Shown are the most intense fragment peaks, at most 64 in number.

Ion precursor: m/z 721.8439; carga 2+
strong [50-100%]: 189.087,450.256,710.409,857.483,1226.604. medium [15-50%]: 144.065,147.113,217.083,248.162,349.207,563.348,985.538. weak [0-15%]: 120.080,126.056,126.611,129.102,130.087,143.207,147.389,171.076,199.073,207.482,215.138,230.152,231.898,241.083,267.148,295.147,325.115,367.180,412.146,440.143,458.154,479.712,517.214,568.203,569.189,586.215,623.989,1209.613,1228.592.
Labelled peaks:
immonium F	120.080
y1-H2O	129.102
y1-NH3	130.087
y1	147.113
a2	189.087
b2-H2O	199.073
int(IT)	215.138
b2	217.083
y2-H2O	230.152
y2	248.162
int(FF-CO)	267.148
int(FF)	295.147
y3	349.207
b5-H2O	440.143
y4	450.256
b5	458.154
y5	563.348
b6-H2O	568.203
b6-NH3	569.189
b6	586.215
y6	710.409
y7	857.483
y8	985.538
y11	1226.604
Proposed sequence: DTN(-17.03)GSQFFITTTK
ID confidence: moderate
Observed mass: 1441.673 Da

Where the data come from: The study covers Spodoptera frugiperda and Trichoplusia ni. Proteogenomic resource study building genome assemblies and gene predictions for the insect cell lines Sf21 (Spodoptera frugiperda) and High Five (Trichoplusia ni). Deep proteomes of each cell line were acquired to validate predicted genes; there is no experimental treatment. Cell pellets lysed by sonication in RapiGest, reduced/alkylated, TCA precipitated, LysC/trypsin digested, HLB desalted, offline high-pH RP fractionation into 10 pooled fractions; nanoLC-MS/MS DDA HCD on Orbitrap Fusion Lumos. Recorded for this sample: strain: High Five; material: cells; extract: tryptic peptides, high pH reversed-phase prefractionated; method: MaxQuant Andromeda peak list, HCD FTMS. Proteolysis was carried out with trypsin. Fragment peaks have been charge-reduced to 1+ wherever their charge could be determined.